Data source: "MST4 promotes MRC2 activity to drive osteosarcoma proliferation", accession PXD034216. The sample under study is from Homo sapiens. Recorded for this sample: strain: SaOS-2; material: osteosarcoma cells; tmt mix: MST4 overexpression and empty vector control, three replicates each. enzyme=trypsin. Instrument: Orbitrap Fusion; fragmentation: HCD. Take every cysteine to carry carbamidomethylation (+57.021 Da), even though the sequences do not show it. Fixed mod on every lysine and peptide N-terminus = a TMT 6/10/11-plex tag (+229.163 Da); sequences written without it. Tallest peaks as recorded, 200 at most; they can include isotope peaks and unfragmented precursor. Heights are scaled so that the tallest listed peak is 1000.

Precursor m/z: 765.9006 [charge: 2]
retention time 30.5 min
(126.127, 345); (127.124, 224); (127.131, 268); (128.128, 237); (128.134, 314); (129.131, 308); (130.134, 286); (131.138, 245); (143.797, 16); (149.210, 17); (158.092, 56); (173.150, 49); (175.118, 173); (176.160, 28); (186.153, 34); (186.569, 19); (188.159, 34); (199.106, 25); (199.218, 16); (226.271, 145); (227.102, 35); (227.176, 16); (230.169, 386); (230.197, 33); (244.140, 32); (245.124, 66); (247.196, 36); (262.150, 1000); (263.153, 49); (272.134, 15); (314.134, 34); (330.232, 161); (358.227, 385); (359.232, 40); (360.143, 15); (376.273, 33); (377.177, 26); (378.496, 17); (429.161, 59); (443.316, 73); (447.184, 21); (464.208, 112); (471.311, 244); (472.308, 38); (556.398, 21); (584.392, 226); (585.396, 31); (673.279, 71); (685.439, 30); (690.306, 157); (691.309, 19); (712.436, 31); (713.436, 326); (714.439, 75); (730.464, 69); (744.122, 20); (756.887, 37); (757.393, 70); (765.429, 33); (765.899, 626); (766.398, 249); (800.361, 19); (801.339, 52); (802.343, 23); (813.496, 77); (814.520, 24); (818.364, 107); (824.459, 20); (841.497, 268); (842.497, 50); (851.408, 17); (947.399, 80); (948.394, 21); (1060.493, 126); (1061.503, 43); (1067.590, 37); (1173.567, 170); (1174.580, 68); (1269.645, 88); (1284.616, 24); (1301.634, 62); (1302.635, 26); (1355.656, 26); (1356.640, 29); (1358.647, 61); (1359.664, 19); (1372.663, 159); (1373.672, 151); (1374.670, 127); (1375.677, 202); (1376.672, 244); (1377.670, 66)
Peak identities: y1 (175.118), y2 (262.150), y3 (377.177), y4 (464.208), y6 (690.306), y7 (818.364), y8 (947.399), y9 (1060.493), y10 (1173.567), b1 (358.227), b2 (471.311), b3 (584.392), b4 (713.436), b5 (841.497), b7 (1067.590), b9 (1269.645), y1-NH3 (158.092), y2-H2O (244.140), y2-NH3 (245.124), y4-NH3 (447.184), y6-NH3 (673.279), y7-H2O (800.361), y7-NH3 (801.339), b5-NH3 (824.459), a1 (330.232), a2 (443.316), a3 (556.398), a4 (685.439), a5 (813.496), precursor-H2O++ (756.887), precursor-NH3++ (757.393), precursor++ (765.899), PE-CO internal (199.106), PE internal (227.102), LL internal (227.176), PES internal (314.134), PESD internal (429.161), tag ion (230.169), tag reporter (126.127), tag reporter (127.124), tag reporter (127.131), tag reporter (128.128), tag reporter (128.134), tag reporter (129.131), tag reporter (130.134), tag reporter (131.138), y2 M+1 (263.153), b1 M+1 (359.232), b3 M+1 (585.396), y6 M+1 (691.309), b4 M+1 (714.439), precursor++ M+1 (766.398), y7-NH3 M+1 (802.343), b5 M+1 (842.497), y8 M+1 (948.394), y9 M+1 (1061.503), y10 M+1 (1174.580)
Matches:
#1 QLLEQPESDSR (99%)
Formula: C61[13C]4H108N17[15N]O24
Theoretical neutral mass: 1529.7888 Da
Precursor mass error: -1.4 ppm
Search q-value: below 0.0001
Source protein: Utrophin (UTRN, P46939)
Protein positions: 3351-3361